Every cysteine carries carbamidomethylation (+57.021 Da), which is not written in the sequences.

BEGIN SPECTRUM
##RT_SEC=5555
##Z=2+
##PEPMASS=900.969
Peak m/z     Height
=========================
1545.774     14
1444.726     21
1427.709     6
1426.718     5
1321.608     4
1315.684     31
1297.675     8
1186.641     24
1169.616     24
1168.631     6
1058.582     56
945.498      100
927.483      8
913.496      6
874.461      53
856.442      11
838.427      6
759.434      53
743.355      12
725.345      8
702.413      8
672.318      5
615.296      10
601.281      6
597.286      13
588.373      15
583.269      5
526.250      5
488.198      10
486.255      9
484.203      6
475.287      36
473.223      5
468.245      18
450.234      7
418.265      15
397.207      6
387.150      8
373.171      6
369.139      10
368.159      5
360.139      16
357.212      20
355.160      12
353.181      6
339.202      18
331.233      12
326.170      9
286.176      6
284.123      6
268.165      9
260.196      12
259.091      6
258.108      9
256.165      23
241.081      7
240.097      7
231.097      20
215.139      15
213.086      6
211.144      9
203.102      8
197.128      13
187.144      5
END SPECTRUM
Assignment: AALTEEQLADGNLGSALK (0.99)
PTMs: none
Molecular formula: C76H129N21O29
Calculated mass: 1799.9265 Da
Matched intensity: 89%
Bond coverage: 14 of 17
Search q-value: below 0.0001
From protein: Polyribonucleotide nucleotidyltransferase (pnp, Q5LN23)
Residues: 284-301
Protein's organism: Ruegeria pomeroyi
Neutral mass: 1799.923 Da
Order not fixed by the main ion series: A1-L3, L17-K18
Marked peaks:
int(LT-CO): 187.144
int(LT-H2O): 197.128
int(TE-CO): 203.102
int(TE-H2O): 213.086
int(LT): 215.139
int(TE): 231.097
int(EQ-H2O): 240.097
int(EE-H2O): 241.081
b3: 256.165
int(EQ): 258.108
int(EE): 259.091
y2: 260.196
int(ALT-H2O): 268.165
int(ALT): 286.176
y3: 331.233
b4-H2O: 339.202
b4: 357.212
int(TEE): 360.139
int(EEQ-H2O): 369.139
int(EEQ): 387.150
y4: 418.265
b5-H2O: 468.245
int(LTEE): 473.223
y5: 475.287
b5: 486.255
int(TEEQ): 488.198
y6: 588.373
b6-H2O: 597.286
b6: 615.296
y7: 702.413
b7-H2O: 725.345
b7: 743.355
y8: 759.434
b8-H2O: 838.427
b8: 856.442
y9: 874.461
b9: 927.483
y10: 945.498
y11: 1058.582
y12-H2O: 1168.631
y12-NH3: 1169.616
y12: 1186.641
y13-H2O: 1297.675
y13: 1315.684
y14-H2O: 1426.718
y14-NH3: 1427.709
y14: 1444.726
y15: 1545.774

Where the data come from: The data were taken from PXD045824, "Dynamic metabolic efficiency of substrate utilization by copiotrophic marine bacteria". Organisms in this study: Alteromonas macleodii and Ruegeria pomeroyi DSS-3. The proteins were cleaved with trypsin. For these measurements the instrument was Orbitrap Fusion.